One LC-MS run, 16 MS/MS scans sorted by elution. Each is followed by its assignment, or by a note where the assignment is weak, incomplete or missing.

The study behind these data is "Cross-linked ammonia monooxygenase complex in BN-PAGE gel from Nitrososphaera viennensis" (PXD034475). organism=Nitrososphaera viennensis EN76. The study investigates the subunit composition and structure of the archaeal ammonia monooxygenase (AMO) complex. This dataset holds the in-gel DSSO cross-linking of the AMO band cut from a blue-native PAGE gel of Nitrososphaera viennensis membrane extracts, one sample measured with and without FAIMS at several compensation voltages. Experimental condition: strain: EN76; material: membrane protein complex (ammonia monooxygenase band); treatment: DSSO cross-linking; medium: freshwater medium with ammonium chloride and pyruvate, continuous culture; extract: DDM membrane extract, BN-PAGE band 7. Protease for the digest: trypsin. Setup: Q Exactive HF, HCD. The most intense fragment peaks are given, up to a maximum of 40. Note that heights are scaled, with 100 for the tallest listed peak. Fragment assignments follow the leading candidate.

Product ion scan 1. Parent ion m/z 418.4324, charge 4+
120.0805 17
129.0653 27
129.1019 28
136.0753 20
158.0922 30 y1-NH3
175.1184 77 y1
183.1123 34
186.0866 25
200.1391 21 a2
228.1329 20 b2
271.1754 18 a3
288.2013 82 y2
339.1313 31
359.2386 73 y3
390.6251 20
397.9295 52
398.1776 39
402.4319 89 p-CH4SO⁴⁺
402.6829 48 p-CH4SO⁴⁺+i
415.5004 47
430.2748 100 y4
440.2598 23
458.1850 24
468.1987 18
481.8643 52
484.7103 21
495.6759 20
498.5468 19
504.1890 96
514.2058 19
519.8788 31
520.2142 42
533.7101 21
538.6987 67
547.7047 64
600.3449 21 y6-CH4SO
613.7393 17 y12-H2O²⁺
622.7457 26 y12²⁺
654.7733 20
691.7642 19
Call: LNAGAPDGSADSM(ox)AALR, carrying a calcium ion in place of two protons (+37.947 Da) at an undetermined site
Certainty: low, 40%
Lower-ranked matches: none found

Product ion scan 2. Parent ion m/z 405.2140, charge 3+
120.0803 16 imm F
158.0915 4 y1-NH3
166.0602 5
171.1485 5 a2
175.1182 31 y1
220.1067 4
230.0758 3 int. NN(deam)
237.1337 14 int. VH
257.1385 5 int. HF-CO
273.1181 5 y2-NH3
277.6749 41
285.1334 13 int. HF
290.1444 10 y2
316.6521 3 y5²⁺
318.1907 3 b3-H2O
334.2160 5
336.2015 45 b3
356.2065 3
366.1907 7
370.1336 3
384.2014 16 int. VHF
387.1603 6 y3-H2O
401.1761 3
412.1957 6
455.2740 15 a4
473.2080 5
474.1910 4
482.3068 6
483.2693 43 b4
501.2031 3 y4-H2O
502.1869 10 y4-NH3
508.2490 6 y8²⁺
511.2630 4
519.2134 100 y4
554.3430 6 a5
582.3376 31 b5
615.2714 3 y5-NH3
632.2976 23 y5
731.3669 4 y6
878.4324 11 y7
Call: VVHFVLNN(deam)DR
Certainty: low, 55%
Lower-ranked matches: VVHFVLN(deam)NDR [low, 45%]
Protein match: Uncharacterized protein (NVIE_014240, A0A060HGA7)

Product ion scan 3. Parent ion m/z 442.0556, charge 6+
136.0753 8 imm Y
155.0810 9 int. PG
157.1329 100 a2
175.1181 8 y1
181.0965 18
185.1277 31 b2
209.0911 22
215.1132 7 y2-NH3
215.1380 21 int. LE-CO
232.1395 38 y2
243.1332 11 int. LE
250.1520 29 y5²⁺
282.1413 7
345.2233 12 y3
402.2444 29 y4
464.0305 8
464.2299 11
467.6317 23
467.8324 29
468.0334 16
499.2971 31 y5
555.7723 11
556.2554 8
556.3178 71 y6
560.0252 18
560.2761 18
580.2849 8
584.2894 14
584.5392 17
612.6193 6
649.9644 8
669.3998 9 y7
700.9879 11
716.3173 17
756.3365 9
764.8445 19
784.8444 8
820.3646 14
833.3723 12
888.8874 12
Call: ALEPGTYHVHTQLNIEHIGPGLGR with a calcium ion in place of two protons (+37.947 Da) (unlocalised)
Certainty: low, 40%
Lower-ranked matches: none found

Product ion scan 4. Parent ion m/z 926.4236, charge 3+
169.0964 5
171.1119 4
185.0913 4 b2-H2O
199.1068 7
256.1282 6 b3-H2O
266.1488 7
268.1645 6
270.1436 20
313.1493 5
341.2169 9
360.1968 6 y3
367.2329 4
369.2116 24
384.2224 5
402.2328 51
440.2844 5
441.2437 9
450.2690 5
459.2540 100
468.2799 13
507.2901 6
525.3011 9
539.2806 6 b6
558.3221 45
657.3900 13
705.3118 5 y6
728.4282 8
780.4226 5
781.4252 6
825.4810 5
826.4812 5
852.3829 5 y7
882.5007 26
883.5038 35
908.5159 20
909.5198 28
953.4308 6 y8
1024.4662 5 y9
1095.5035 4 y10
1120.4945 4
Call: TTAPPAPGAVM(ox)GPSSASGEAATFTEN(deam)GQR
Certainty: low, 60%
Lower-ranked matches: TTAPPAP(ox)GAVMGPSSASGEAATFTEN(deam)GQR [very low, 25%]
Protein match: Beta propeller domain containing protein (NVIE_002220, A0A060HML7)

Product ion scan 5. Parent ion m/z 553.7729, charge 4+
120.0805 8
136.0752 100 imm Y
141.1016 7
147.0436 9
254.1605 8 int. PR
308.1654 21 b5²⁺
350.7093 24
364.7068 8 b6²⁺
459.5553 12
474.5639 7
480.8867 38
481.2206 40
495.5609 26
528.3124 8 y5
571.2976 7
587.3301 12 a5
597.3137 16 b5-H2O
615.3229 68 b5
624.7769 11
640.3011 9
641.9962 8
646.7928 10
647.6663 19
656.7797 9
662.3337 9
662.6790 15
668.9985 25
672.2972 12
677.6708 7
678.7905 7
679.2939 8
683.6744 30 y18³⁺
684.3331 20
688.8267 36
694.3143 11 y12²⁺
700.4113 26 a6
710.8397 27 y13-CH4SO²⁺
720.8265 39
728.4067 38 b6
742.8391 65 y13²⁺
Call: YPRPTLPAYM(ox)TPIEPQVGK plus a calcium ion in place of two protons (+37.947 Da), site not determined
Certainty: very low, 35%
Lower-ranked matches: none found

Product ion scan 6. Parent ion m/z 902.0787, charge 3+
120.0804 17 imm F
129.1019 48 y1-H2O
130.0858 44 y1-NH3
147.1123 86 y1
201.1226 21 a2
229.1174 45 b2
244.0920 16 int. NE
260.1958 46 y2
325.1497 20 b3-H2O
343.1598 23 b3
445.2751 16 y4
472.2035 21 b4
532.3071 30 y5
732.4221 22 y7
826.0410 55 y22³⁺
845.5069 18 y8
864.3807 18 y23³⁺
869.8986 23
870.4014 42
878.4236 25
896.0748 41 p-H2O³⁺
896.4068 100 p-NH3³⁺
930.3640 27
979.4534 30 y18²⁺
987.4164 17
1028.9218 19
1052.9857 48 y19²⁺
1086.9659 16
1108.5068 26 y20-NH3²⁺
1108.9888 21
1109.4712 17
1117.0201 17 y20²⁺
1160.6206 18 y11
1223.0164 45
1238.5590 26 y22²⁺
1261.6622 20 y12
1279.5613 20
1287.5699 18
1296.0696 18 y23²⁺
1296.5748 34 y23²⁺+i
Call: IDNEQFSDNTLQTGEELTVSGQLK + a calcium ion in place of two protons (+37.947 Da) (site open)
Certainty: high, 90%
Lower-ranked matches: none found
Protein match: Ammonia monooxygenase subunit B (amoB, A0A060HVN7)

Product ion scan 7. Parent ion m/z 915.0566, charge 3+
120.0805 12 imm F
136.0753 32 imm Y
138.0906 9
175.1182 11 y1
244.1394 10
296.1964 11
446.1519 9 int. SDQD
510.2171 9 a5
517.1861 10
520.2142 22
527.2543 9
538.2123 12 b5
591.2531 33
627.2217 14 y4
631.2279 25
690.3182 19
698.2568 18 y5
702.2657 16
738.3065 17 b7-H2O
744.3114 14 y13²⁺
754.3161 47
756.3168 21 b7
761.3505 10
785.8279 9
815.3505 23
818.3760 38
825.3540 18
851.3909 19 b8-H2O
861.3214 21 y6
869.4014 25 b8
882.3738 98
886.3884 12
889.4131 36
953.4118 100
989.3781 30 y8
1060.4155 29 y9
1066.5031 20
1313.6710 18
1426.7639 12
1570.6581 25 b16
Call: TSEGYFALGGASDQDAIAGAYAEM(diox)C(cam)R
Certainty: low, 40%
Lower-ranked matches: none found

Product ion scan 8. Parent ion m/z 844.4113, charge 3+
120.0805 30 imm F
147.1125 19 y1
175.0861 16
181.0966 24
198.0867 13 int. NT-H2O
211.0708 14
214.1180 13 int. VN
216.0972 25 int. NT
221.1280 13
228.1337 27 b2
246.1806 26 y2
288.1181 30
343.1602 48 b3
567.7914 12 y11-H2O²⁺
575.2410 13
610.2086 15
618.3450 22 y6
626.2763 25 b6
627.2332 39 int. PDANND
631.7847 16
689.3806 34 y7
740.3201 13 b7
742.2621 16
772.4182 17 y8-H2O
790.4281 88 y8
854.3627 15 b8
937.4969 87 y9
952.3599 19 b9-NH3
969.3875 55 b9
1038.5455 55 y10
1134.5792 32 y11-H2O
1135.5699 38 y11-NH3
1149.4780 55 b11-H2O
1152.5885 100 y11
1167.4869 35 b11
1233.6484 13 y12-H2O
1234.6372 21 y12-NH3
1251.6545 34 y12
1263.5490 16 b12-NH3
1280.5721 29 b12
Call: INDPDANNDPTLVNTFTASS(fo)AVVK
Certainty: low, 45%
Lower-ranked matches: INDPDANNDPTLVNTFTAS(fo)SAVVK [low, 45%]
Protein match: Uncharacterized protein (NVIE_016740, A0A060HS03)

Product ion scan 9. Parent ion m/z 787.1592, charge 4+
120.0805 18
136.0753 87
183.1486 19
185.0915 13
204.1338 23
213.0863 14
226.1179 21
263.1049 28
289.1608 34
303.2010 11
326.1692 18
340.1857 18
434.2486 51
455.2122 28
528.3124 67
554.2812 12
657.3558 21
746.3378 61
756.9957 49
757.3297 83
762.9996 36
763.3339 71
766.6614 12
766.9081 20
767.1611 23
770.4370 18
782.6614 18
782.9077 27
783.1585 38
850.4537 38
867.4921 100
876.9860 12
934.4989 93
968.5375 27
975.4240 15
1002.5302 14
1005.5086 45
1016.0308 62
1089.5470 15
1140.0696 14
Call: not identified

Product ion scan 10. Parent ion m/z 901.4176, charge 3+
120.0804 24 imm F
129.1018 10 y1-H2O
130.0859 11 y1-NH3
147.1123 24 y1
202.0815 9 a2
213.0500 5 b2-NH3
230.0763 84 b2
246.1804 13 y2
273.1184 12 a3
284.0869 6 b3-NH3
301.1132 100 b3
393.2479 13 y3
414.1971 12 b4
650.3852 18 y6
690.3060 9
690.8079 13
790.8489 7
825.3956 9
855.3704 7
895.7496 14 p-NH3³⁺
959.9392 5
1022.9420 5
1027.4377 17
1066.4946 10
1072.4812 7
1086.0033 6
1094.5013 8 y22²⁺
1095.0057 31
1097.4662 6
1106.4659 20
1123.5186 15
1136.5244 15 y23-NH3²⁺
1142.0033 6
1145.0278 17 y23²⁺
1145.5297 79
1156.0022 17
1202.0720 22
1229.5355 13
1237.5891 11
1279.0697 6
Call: NDAITGGGVLTINDAEETGADTGVFVK + a calcium ion in place of two protons (+37.947 Da) (site open)
Certainty: low, 40%
Lower-ranked matches: none found

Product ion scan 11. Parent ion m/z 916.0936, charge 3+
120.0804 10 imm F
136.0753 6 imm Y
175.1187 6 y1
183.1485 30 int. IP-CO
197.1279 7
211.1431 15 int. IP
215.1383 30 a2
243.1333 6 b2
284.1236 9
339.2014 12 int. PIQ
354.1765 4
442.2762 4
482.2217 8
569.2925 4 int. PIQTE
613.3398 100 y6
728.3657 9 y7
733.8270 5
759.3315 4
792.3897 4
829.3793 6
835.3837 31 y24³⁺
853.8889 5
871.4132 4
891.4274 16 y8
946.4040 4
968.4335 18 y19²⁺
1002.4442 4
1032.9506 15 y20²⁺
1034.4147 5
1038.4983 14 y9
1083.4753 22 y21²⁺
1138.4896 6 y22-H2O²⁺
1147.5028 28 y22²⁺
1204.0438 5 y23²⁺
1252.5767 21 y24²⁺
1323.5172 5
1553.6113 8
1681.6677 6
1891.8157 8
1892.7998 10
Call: EIPIQTEGGDAYGGQGLFYDPGGNLR + a sodium ion in place of a proton (+21.982 Da) (site open)
Certainty: low, 40%
Lower-ranked matches: none found

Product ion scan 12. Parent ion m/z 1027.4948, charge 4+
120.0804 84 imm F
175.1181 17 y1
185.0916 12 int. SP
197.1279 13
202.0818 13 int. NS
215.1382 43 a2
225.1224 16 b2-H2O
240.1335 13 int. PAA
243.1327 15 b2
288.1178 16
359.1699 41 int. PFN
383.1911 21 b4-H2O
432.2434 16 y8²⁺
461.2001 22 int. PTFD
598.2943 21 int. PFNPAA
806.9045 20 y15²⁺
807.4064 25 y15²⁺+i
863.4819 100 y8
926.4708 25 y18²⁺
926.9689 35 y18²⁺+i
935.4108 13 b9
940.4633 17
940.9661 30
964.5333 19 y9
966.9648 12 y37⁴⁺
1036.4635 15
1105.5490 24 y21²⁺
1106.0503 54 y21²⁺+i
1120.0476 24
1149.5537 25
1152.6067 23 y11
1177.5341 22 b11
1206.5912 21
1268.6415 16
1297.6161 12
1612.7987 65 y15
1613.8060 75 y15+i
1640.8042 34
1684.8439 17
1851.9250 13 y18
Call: EIGTS(fo)SGQFELFVTTANSPFNPAAPTFDSTTPANAHVVR
Certainty: very low, 15%
Lower-ranked matches: EIGTSS(fo)GQFELFVTTANSPFNPAAPTFDSTTPANAHVVR [very low, 15%]

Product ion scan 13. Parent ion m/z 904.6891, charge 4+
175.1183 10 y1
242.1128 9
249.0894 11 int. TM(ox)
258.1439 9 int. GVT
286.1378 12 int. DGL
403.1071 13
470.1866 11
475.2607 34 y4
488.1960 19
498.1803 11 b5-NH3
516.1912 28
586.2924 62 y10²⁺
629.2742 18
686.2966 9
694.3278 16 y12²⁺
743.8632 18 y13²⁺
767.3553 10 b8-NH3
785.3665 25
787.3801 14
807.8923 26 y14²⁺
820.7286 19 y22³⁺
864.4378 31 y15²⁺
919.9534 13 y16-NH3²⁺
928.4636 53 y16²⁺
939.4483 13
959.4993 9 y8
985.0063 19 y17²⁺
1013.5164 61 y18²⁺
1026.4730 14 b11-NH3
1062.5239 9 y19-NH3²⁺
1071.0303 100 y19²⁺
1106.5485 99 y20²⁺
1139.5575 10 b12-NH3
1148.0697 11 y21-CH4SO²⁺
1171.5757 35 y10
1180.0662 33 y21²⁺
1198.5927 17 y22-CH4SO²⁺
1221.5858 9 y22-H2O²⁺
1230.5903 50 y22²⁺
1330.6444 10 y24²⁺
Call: NDDGLLGVTASITM(ox)AN(deam)GIQLQVTDPDRNVDTAQR
Certainty: low, 55%
Lower-ranked matches: N(deam)DDGLLGVTASITM(ox)ANGIQLQVTDPDRNVDTAQR [very low, 35%]
Protein match: Uncharacterized protein (NVIE_016740, A0A060HS03)

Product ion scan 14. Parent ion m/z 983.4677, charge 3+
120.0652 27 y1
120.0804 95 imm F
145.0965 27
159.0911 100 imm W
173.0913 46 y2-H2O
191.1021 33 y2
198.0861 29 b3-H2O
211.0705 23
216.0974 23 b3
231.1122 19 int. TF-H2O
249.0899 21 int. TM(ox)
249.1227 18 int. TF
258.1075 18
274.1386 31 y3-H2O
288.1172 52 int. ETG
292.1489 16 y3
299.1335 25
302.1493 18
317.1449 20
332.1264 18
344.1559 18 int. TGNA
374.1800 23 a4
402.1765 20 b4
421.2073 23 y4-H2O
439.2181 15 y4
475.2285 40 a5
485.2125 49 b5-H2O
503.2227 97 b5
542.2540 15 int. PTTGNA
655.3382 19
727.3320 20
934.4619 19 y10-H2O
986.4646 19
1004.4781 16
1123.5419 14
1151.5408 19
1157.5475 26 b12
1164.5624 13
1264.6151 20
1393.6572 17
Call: GSAWTPTTGNAITM(ox)TFIETGANTGIFTAT
Certainty: high, 90%
Lower-ranked matches: none found
Modified residues: oxidation on M14; Precursor mass error: -3.3 ppm; Share of listed intensity explained: 74%; Cleavages seen: 8 of 28; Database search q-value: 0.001; Protein match: Uncharacterized protein (NVIE_016740, A0A060HS03)

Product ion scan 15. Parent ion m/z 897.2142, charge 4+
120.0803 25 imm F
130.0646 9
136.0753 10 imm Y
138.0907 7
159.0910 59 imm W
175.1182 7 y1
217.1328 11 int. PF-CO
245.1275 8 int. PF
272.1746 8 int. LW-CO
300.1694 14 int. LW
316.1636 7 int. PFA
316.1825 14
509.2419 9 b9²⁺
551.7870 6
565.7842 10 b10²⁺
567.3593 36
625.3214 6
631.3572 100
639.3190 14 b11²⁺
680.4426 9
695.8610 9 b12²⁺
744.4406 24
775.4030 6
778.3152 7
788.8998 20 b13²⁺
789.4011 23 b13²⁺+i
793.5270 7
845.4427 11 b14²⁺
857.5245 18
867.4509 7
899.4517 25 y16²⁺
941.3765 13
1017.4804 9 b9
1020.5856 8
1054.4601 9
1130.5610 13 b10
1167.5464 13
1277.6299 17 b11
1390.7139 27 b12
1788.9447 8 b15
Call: IFTVHGTNM(ox)LFLWLVPFASGM(diox)GNYLIPIMVR
Certainty: very low, 20%
Lower-ranked matches: IFTVHGTNM(ox)LFLWLVPFASGMGNYLIPIM(diox)VR [very low, 15%]

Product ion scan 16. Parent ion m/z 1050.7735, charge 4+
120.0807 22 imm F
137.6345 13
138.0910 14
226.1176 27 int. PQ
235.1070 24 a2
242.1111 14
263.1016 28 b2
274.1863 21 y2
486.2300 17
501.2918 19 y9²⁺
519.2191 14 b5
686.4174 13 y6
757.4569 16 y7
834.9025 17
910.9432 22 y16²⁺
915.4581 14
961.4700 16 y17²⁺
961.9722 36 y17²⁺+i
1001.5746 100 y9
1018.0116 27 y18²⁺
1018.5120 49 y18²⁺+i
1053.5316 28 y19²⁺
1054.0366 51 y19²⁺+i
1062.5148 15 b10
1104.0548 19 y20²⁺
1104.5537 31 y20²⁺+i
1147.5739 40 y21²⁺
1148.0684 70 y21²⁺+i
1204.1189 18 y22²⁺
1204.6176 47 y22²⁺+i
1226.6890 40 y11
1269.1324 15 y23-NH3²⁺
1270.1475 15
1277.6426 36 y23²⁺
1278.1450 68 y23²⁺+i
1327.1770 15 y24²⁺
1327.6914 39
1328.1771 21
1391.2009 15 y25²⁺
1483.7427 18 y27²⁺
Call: DFAGQTLTEVTAGQQVFLSTAITNNQDTPQPFAAIVEVR and a sodium ion in place of a proton (+21.982 Da), position not fixed by the fragments
Certainty: high, 90%
Lower-ranked matches: none found
Protein match: Uncharacterized protein (NVIE_016740, A0A060HS03)